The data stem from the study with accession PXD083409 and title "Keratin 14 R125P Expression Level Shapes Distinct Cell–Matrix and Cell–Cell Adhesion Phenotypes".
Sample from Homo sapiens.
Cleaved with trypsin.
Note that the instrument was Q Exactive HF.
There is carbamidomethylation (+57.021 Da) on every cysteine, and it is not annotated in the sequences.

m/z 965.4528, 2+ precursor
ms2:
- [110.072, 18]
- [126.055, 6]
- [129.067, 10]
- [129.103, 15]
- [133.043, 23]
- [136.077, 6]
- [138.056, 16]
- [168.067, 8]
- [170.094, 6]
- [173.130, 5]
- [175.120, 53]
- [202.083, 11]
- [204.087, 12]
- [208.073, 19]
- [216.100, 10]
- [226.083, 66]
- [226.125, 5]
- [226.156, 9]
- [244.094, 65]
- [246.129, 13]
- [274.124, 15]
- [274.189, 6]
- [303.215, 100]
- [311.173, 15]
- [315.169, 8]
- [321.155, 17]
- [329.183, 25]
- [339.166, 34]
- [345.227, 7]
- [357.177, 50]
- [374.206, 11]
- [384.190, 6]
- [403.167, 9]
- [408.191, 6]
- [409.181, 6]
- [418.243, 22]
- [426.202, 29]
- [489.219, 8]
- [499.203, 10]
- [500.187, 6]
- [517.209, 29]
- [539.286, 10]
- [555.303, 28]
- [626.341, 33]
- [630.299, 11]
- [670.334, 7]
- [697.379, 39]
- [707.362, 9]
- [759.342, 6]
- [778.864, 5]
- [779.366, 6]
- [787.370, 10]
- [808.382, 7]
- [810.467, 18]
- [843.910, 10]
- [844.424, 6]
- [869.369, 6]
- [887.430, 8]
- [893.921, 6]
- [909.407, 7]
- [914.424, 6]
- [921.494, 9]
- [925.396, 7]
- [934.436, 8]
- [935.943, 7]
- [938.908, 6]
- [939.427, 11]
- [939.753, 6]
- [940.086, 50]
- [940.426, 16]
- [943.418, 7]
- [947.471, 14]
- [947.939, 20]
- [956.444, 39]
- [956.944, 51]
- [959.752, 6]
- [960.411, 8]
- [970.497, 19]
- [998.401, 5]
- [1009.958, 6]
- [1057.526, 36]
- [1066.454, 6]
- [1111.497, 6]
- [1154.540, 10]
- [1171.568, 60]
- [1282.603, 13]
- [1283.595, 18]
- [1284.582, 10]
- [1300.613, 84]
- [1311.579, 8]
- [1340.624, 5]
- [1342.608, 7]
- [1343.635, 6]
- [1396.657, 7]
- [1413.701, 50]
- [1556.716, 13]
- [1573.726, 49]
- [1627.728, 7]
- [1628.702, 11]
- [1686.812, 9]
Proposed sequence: [Acetyl]-NSLCIENSCIAAHDKR
Certainty: fairly high
Molecular formula: C77H128N26O28S2 | Calculated monoisotopic mass: 1928.8833 Da | Precursor error: +4.0 ppm | Share of listed intensity explained: 70% | Protein's organism: Homo sapiens | Precursor neutral mass: 1928.891 Da | Stretches of unproven order: none
Interpreted peaks: y2 = 303.215, y11 = 1300.613, b2-H2O = 226.083, b2 = 244.094, y10 = 1171.568, y1 = 175.120, parent-NH3++ = 956.944, y12 = 1413.701, b3 = 357.177, y13 = 1573.726, parent-H2O++ = 956.444, y6 = 697.379, y9 = 1057.526, b3-H2O = 339.166, y5 = 626.341, b4 = 517.209, y4 = 555.303, a3 = 329.183, Imm-C(cam) = 133.043, y3 = 418.243, y8 = 970.497, Imm-H = 110.072, y7 = 810.467, y11-NH3 = 1283.595, internal LC = 274.124, internal LC-CO = 246.129, y13-NH3 = 1556.716, y11-H2O = 1282.603, internal NS = 202.083, b5 = 630.299, y10-NH3 = 1154.540, y13++ = 787.370, a2 = 216.100, a1 = 129.067, y14++ = 843.910, b4-H2O = 499.203, internal CIE = 403.167, y14 = 1686.812, y12++ = 707.362, b8 = 960.411, y15++ = 887.430, a4 = 489.219, y12-NH3 = 1396.657, b4-NH3 = 500.187, b6 = 759.342, y13-NH3++ iso1 = 779.366, y13-NH3++ = 778.864